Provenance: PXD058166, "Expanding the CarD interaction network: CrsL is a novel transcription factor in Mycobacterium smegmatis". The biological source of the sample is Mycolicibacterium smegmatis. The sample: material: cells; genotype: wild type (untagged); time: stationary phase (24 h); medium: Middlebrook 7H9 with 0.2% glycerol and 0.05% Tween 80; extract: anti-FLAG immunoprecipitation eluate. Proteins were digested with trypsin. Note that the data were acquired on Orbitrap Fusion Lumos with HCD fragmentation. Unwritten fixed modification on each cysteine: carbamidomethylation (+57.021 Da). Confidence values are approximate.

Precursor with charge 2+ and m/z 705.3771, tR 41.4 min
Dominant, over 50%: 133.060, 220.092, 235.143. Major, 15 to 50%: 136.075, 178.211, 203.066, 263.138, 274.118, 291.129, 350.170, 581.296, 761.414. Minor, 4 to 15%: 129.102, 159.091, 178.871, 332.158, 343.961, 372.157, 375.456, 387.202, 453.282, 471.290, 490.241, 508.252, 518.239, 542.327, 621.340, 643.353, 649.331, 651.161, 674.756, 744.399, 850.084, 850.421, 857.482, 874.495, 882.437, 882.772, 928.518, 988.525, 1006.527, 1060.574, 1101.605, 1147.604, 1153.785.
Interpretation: YVSWIKQTIASN
ID confidence: 0.99
Modified residues: none
Formula: C65H100N16O19
Calculated mass: 1408.7351 Da
Mass error: +3.2 ppm
Explained intensity: 73%
Backbone bonds with an ion: 8 of 11
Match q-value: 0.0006
Protein match: Serine protease 1 (PRSS1, P00760)
Residues: 235-246
Organism: Bos taurus
Observed mass: 1408.740 Da
Termini: one end was not made by the enzyme
Residues the ladder does not order: Y1-V2, K6-T8
Ion assignments: 235.143 -> a2; 220.092 -> y2; 133.060 -> y1; 263.138 -> b2; 136.075 -> imm Y; 203.066 -> y2-NH3; 274.118 -> internal SW; 291.129 -> y3; 761.414 -> y7; 350.170 -> b3; 1147.604 -> y10; 874.495 -> y8; 471.290 -> internal IKQT; 1006.527 -> b8; 518.239 -> b4-H2O; 649.331 -> b5; 1101.605 -> b9-H2O; 988.525 -> b8-H2O; 332.158 -> b3-H2O; 621.340 -> a5; 387.202 -> internal SWI; 1060.574 -> y9; 159.091 -> imm W